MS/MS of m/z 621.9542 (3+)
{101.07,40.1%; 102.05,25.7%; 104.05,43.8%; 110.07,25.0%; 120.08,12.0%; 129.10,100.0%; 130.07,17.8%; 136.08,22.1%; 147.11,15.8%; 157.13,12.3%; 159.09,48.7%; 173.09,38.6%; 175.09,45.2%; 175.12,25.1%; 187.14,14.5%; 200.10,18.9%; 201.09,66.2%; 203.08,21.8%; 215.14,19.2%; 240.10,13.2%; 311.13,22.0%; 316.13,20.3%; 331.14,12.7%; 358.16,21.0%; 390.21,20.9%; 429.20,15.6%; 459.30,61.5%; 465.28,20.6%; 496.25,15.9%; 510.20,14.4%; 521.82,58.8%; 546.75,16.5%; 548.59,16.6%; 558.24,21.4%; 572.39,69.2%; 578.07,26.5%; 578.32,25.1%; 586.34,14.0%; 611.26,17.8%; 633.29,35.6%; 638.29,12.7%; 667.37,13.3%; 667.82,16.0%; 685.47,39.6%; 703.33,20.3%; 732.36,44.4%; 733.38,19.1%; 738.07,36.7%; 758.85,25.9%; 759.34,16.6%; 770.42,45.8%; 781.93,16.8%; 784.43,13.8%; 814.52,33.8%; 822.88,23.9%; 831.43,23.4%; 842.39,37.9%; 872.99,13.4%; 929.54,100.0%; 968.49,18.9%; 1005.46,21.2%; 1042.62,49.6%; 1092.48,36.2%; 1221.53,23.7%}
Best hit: MAQQALESYGFKMCEK, very strong
Chemical formula: C80H126N20O25S3 | Precursor mass error: +2.3 ppm | Share of listed intensity explained: 33% | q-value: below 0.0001 | Taxon: Akkermansia muciniphila | Neutral mass: 1862.841 Da | Residues the ladder does not order: M1-A2, A5-L6, G10-F11, M13-E15
Explained peaks:
{101.07,40.1% (immonium Q); 102.05,25.7% (immonium E); 104.05,43.8% (immonium M); 110.07,25.0% (unassigned); 120.08,12.0% (immonium F); 129.10,100.0% (y_1-H2O+); 130.07,17.8% (y_2-NH3++); 136.08,22.1% (immonium Y); 147.11,15.8% (y_1+); 157.13,12.3% (unassigned); 159.09,48.7% (unassigned); 173.09,38.6% (unassigned); 175.09,45.2% (a_2+); 175.12,25.1% (unassigned); 187.14,14.5% (unassigned); 200.10,18.9% (unassigned); 201.09,66.2% (unassigned); 203.08,21.8% (b_2+); 215.14,19.2% (unassigned); 240.10,13.2% (unassigned); 311.13,22.0% (unassigned); 316.13,20.3% (unassigned); 331.14,12.7% (b_3+); 358.16,21.0% (unassigned); 390.21,20.9% (unassigned); 429.20,15.6% (unassigned); 459.30,61.5% (unassigned); 465.28,20.6% (unassigned); 496.25,15.9% (unassigned); 510.20,14.4% (y_4+); 521.82,58.8% (unassigned); 546.75,16.5% (y_9++); 548.59,16.6% (unassigned); 558.24,21.4% (unassigned); 572.39,69.2% (unassigned); 578.07,26.5% (unassigned); 578.32,25.1% (unassigned); 586.34,14.0% (unassigned); 611.26,17.8% (y_10++); 633.29,35.6% (unassigned); 638.29,12.7% (y_5+); 667.37,13.3% (unassigned); 667.82,16.0% (unassigned); 685.47,39.6% (unassigned); 703.33,20.3% (y_12++); 732.36,44.4% (unassigned); 733.38,19.1% (unassigned); 738.07,36.7% (unassigned); 758.85,25.9% (y_13-NH3++); 759.34,16.6% (unassigned); 770.42,45.8% (unassigned); 781.93,16.8% (unassigned); 784.43,13.8% (unassigned); 814.52,33.8% (unassigned); 822.88,23.9% (y_14-NH3++); 831.43,23.4% (unassigned); 842.39,37.9% (y_7+); 872.99,13.4% (unassigned); 929.54,100.0% (unassigned); 968.49,18.9% (unassigned); 1005.46,21.2% (y_8+); 1042.62,49.6% (unassigned); 1092.48,36.2% (y_9+); 1221.53,23.7% (y_10+)}
Likely interfering peptide: AEIDEILGKVR [z=2] - y_1+ 175.12, b_2+ 201.09, y_4+ 459.30, b_5+ 558.24, y_5+ 572.39, y_6+ 685.47, y_7+ 814.52, y_8+ 929.54, y_9+ 1042.62

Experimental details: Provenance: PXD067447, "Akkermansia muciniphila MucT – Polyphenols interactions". In terms of species, the sample is from Akkermansia muciniphila ATCC BAA-835. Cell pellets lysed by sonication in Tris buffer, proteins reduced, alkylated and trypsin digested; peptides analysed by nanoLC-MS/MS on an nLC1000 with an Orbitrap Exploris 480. Experimental condition: strain: MucT (ATCC BAA-835); material: cells; medium: basal medium; treatment: vehicle control; time: 21 h. Peptides were produced with trypsin as the protease. The instrument was Orbitrap Exploris 480, and the fragmentation method was HCD.